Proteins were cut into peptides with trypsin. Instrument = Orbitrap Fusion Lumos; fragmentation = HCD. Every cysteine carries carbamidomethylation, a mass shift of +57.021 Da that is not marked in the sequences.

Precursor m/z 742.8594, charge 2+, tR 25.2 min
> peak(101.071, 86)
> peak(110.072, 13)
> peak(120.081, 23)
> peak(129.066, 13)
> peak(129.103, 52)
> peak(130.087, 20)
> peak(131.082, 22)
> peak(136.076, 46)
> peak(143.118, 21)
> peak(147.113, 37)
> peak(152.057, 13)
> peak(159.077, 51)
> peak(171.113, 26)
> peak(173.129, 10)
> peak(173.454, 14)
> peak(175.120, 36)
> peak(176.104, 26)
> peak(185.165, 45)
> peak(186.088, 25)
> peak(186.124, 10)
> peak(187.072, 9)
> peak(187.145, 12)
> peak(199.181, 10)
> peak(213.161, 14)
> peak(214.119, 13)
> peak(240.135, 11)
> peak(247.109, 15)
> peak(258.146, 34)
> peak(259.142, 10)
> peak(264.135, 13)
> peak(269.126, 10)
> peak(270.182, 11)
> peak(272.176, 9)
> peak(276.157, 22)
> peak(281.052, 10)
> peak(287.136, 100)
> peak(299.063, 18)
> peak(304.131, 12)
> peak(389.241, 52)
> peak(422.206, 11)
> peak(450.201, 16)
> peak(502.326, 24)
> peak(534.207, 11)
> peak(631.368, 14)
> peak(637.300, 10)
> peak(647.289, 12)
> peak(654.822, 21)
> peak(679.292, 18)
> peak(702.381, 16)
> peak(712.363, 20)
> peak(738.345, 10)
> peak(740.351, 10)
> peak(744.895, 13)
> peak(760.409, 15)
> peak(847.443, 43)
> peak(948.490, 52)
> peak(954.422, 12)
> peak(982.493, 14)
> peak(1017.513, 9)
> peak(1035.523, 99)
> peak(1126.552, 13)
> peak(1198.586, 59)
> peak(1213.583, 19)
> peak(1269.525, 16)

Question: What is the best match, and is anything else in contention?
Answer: TGQYSTSEEILEK, high, 99%

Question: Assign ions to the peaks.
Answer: 101.07 [Imm-Q], 129.10 [y1-18], 130.09 [y1-17], 131.08 [a2], 136.08 [Imm-Y], 147.11 [y1], 159.08 [b2], 186.09 [int(GQ)], 258.15 [y2-18], 259.14 [a3], 269.13 [b3-18], 276.16 [y2], 287.14 [b3], 389.24 [y3], 422.21 [a4], 450.20 [b4], 502.33 [y4], 631.37 [y5], 654.82 [y11-18^2+], 760.41 [y6], 847.44 [y7], 948.49 [y8], 1017.51 [y9-18], 1035.52 [y9], 1198.59 [y10]
Probable second peptide in the scan: VIGEESETGEFER (2+, m/z 741.34): 175.12 [y1], 213.16 [b2], 270.18 [b3], 637.30 [y5], 738.35 [y6], 954.42 [y8], 1269.53 [y11]